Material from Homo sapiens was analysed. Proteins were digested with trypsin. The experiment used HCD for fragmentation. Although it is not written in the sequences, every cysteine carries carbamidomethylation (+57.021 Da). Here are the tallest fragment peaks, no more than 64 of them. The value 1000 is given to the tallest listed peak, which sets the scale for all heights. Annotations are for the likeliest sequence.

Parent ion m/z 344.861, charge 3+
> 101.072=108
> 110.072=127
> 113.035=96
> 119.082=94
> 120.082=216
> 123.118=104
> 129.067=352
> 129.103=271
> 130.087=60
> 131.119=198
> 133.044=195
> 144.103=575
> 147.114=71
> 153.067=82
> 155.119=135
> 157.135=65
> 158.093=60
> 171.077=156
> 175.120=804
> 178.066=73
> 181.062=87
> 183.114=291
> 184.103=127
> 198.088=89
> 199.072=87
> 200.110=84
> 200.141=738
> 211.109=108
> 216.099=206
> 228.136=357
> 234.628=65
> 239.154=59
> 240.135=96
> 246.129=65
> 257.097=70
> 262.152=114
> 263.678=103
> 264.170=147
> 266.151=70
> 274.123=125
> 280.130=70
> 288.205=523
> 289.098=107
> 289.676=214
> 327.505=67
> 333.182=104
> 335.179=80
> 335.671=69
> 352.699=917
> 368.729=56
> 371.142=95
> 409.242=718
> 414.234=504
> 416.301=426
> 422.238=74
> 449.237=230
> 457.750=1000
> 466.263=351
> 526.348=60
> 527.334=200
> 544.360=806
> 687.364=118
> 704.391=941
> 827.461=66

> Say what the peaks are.
175.12 [y1] | 288.21 [y2] | 416.30 [y3] | 544.36 [y4] | 704.39 [y5] | 352.70 [y5++] | 409.24 [y6++] | 466.26 [y7++] | 216.10 [b2] | 158.09 [y1-NH3] | 200.14 [y3-NH3++] | 526.35 [y4-H2O] | 527.33 [y4-NH3] | 264.17 [y4-NH3++] | 687.36 [y5-NH3] | 457.75 [y7-NH3++] | 198.09 [b2-H2O] | 199.07 [b2-NH3] | 228.14 [int NL] | 246.13 [int LC-CO] | 274.12 [int LC] | 289.10 [int CQ] | 101.07 [immonium Q] | 133.04 [immonium C(cam)]

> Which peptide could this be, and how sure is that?
TNLCQKIR (prob. 0.99)

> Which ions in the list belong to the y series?
y1, y2, y3, y4, y5, y6 and y7.

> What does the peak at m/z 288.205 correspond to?
Peak m/z 288.205 -> y2: the last 2 residues (IR), charge 1+.

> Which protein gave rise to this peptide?
Alcohol dehydrogenase class-3 (ADH5, P11766), residues 108 to 115.

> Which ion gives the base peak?
What appears at m/z 457.750 is y7-NH3++, namely the last 7 residues (NLCQKIR), charge 2+ after loss of ammonia.